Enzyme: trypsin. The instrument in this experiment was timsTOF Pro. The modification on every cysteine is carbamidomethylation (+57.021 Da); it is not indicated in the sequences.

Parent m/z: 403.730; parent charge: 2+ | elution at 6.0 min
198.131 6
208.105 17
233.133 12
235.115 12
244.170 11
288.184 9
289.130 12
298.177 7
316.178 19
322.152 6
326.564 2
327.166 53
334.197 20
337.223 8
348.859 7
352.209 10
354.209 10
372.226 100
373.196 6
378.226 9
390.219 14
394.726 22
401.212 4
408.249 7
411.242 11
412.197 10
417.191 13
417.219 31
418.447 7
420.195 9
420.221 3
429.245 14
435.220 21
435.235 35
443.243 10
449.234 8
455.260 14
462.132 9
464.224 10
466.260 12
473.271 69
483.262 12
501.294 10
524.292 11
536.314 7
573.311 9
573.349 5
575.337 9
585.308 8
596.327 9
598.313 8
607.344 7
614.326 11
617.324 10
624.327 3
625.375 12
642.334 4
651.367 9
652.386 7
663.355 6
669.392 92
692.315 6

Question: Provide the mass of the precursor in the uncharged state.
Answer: Computed: 805.445 Da. Method: (m/z − 1.00728) × 2.

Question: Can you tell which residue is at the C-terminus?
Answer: K (lysine).

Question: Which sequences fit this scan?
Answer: {"HPVTPAGK": 0.98}

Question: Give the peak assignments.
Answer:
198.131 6 unassigned
208.105 17 unassigned
233.133 12 unassigned
235.115 12 unassigned
244.170 11 unassigned
288.184 9 unassigned
289.130 12 unassigned
298.177 7 int. PVT
316.178 19 b(3)-H2O
322.152 6 unassigned
326.564 2 unassigned
327.166 53 int. TPAG
334.197 20 unassigned
337.223 8 unassigned
348.859 7 unassigned
352.209 10 unassigned
354.209 10 unassigned
372.226 100 y(4)
373.196 6 unassigned
378.226 9 unassigned
390.219 14 unassigned
394.726 22 precursor-H2O++
401.212 4 unassigned
408.249 7 unassigned
411.242 11 unassigned
412.197 10 unassigned
417.191 13 unassigned
417.219 31 b(4)-H2O
418.447 7 unassigned
420.195 9 unassigned
420.221 3 unassigned
429.245 14 unassigned
435.220 21 unassigned
435.235 35 b(4)
443.243 10 unassigned
449.234 8 unassigned
455.260 14 y(5)-H2O
462.132 9 unassigned
464.224 10 unassigned
466.260 12 unassigned
473.271 69 y(5)
483.262 12 unassigned
501.294 10 unassigned
524.292 11 unassigned
536.314 7 unassigned
573.311 9 unassigned
573.349 5 unassigned
575.337 9 unassigned
585.308 8 b(6)-H2O
596.327 9 unassigned
598.313 8 unassigned
607.344 7 unassigned
614.326 11 unassigned
617.324 10 unassigned
624.327 3 unassigned
625.375 12 unassigned
642.334 4 b(7)-H2O
651.367 9 unassigned
652.386 7 unassigned
663.355 6 unassigned
669.392 92 y(7)
692.315 6 unassigned

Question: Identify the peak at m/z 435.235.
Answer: mz=435.235; ion=b(4); description=the first 4 residues (HPVT), charge 1+